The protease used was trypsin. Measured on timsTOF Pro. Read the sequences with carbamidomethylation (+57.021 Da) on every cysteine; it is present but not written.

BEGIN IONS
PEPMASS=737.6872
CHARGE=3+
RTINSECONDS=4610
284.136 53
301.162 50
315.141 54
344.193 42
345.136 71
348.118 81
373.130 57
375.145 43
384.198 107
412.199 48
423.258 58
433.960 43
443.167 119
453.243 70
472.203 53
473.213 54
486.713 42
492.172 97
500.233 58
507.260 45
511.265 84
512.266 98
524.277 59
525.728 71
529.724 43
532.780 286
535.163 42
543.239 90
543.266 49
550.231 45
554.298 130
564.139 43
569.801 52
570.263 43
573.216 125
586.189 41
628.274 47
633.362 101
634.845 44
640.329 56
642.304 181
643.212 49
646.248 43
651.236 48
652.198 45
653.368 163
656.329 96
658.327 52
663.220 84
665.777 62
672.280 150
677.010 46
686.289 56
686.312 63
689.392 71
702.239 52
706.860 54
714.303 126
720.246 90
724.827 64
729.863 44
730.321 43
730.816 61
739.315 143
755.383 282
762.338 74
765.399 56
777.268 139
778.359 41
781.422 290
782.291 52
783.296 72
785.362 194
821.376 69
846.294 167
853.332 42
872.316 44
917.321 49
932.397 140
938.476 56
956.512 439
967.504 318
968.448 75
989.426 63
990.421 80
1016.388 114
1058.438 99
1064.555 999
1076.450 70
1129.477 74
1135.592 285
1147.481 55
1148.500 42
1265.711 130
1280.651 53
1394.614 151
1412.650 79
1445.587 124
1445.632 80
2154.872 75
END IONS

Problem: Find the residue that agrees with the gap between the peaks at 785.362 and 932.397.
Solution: Peak-to-peak difference 147.035; matches methionine (M) with oxidation, residue mass 147.035.

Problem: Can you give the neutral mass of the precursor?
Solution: M = (m/z − 1.00728) × 3 = 2210.040 Da.

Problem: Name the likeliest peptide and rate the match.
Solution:
1. IVGGEEAEM[Oxidation]GSAPWQVMLYK (prob. 99%)

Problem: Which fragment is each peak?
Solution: 423.258 y3, 554.298 y4, 653.368 y5, 781.422 y6, 967.504 y7, 1064.555 y8, 532.780 y8++, 1135.592 y9, 640.329 y11++, 778.359 y13++, 656.329 b7, 785.362 b8, 932.397 b9, 989.426 b10, 1076.450 b11, 1147.481 b12, 1058.438 b11-H2O, 1129.477 b12-H2O, 348.118 internal-AEM[Oxidation], 412.199 internal-PWQ, 507.260 internal-VMLY, 511.265 internal-PWQV, 642.304 internal-PWQVM, 755.383 internal-PWQVML